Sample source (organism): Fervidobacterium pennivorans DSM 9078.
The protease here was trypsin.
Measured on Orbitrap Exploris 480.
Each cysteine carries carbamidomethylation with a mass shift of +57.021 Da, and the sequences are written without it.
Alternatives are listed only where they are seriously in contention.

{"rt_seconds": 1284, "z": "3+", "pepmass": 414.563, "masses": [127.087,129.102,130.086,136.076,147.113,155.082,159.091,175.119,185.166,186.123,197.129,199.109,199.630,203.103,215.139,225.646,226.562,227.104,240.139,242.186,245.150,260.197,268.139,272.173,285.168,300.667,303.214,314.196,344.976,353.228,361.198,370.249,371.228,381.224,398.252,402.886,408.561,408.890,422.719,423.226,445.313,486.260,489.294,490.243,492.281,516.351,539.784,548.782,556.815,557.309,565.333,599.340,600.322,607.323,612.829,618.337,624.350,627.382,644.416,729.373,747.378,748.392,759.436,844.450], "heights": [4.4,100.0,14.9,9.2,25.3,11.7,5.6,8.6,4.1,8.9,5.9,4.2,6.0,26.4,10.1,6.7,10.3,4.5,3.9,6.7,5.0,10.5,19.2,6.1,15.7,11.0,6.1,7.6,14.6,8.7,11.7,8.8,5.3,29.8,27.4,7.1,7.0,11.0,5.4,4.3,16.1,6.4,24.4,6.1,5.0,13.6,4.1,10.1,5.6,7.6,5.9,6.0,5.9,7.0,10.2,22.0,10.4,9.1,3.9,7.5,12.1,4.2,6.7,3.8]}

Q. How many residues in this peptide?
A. A total of 9 residues.

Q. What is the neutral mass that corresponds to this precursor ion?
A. 1240.667 Da; that is (m/z − 1.00728) times 3.

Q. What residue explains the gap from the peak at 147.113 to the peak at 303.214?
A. A gap of 156.101 fits arginine (R), residue mass 156.101.

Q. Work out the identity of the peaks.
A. 147.113 -> y1 +K, 303.214 -> y2 +R, 489.294 -> y3 +W, 245.150 -> y3(2+), 618.337 -> y4 +E, 747.378 -> y5 +E, 422.719 -> y6(2+) +P, 557.309 -> y8(2+) +RL, 285.168 -> b2 +QR, 398.252 -> b3 +L, 199.630 -> b3(2+), 624.350 -> b5 +PE, 129.102 -> y1-H2O, 130.086 -> y1-NH3, 600.322 -> y4-H2O, 300.667 -> y4-H2O(2+), 729.373 -> y5-H2O, 268.139 -> b2-NH3, 381.224 -> b3-NH3, 607.323 -> b5-NH3, 408.561 -> precursor-H2O(3+), 408.890 -> precursor-NH3(3+), 199.109 -> int PE-CO, 227.104 -> int PE, 159.091 -> imm(W)

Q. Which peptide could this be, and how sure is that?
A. QRLPEEWRK, 99%
Likely interfering peptide: LKELDQAGKLK, charge 3, m/z 414.92; its peaks: 242.186 -> b2, 260.197 -> y2, 371.228 -> b3, 445.313 -> y4, 516.351 -> y5, 599.340 -> b5, 759.436 -> y7